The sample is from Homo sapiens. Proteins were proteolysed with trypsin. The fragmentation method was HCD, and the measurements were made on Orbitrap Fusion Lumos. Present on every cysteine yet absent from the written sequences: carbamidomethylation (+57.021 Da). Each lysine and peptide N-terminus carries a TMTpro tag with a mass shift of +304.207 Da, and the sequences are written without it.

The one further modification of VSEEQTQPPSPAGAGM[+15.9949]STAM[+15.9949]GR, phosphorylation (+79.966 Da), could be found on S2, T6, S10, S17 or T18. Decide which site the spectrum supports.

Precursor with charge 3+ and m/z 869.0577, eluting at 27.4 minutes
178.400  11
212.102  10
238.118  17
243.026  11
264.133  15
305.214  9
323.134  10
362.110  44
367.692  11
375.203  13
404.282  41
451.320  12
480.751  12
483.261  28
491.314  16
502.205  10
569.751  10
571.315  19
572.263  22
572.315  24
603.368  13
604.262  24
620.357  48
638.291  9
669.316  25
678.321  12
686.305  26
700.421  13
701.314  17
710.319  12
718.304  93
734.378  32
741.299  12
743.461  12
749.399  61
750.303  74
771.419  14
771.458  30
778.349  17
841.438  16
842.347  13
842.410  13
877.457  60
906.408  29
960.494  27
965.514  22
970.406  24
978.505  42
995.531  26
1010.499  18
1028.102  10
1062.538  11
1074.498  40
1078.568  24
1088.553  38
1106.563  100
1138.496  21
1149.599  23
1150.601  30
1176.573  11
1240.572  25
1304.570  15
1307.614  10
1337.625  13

The site that agrees with y15²⁺ at 750.303, b6 at 978.505 and b7 at 1106.563 is S10 and not T6. y8 at 842.347, y10 at 970.406 and y12 at 1138.496: consistent with S10, not with S17. There is a fit between b4 at 749.399, y15²⁺ at 750.303 and b7 at 1106.563 and S10, and none between b4 at 749.399, y15²⁺ at 750.303 and b7 at 1106.563 and S2. The modification is assigned to S10: VSEEQTQPPS[+79.9663]PAGAGM[+15.9949]STAM[+15.9949]GR.

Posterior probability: 99%
Assignments: 1106.563 [b7], 718.304 [y15-CH4SO²⁺], 750.303 [y15²⁺], 749.399 [b4], 877.457 [b5], 620.357 [b3], 362.110 [internal-PPS[+79.9663]], 978.505 [b6], 404.282 [b1], 1074.498 [y12-CH4SO], 1088.553 [b7-H2O], 906.408 [y10-CH4SO], 960.494 [b6-H2O], 1078.568 [a7], 604.262 [y13-H3PO4²⁺], 970.406 [y10], 1138.496 [y12], 701.314 [y15-H3PO4²⁺], 778.349 [y8-CH4SO], 491.314 [b2], 1304.570 [y14-H3PO4], 842.347 [y8], 741.299 [y15-H2O²⁺], 569.751 [y12²⁺], 305.214 [cleaved tag], 638.291 [y6]